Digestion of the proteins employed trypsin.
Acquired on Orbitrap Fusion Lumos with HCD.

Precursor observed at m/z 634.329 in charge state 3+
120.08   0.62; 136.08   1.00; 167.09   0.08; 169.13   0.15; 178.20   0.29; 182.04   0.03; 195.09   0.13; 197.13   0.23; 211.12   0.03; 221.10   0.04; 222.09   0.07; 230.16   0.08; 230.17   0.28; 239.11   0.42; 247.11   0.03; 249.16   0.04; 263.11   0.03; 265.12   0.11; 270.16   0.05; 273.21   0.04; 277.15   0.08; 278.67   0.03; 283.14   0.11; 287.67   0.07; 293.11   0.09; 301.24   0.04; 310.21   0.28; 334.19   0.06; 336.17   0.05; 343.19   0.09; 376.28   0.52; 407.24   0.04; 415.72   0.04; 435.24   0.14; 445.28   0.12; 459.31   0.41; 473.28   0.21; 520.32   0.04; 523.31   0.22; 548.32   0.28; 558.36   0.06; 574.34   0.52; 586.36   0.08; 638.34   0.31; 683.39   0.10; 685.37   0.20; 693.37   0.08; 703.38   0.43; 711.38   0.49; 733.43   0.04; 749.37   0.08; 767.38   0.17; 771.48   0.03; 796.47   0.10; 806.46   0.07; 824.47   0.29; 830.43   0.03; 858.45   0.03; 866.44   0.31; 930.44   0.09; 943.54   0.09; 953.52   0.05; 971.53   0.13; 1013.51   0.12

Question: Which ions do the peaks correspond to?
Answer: 120.08 = Imm-F; 136.08 = Imm-Y; 169.13 = int. PV-CO; 197.13 = int. PV; 211.12 = a2; 221.10 = b2-H2O; 230.17 = whole tag; 239.11 = b2; 249.16 = int. LY-CO; 265.12 = int. YE-CO; 277.15 = int. LY; 293.11 = int. YE; 310.21 = int. PVL; 334.19 = int. HPV; 336.17 = b3; 376.28 = y1; 407.24 = a4; 435.24 = b4; 459.31 = y2-CH4SO; 473.28 = int. PVLY; 520.32 = a5; 523.31 = y2; 548.32 = b5; 574.34 = y3-CH4SO; 586.36 = int. PVLYL; 638.34 = y3; 683.39 = a6; 693.37 = b6-H2O; 703.38 = y4-CH4SO; 711.38 = b6; 733.43 = int. PVLYLF; 749.37 = y4-H2O; 767.38 = y4; 796.47 = a7; 806.46 = b7-H2O; 824.47 = b7; 866.44 = y5-CH4SO; 930.44 = y5; 943.54 = a8; 953.52 = b8-H2O; 971.53 = b8; 1013.51 = y6-CH4SO

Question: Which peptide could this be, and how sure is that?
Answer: THPVLYLFYEDM[Oxidation]K[TMT6plex]
Confidence in the match: 0.99
Close rivals: nothing close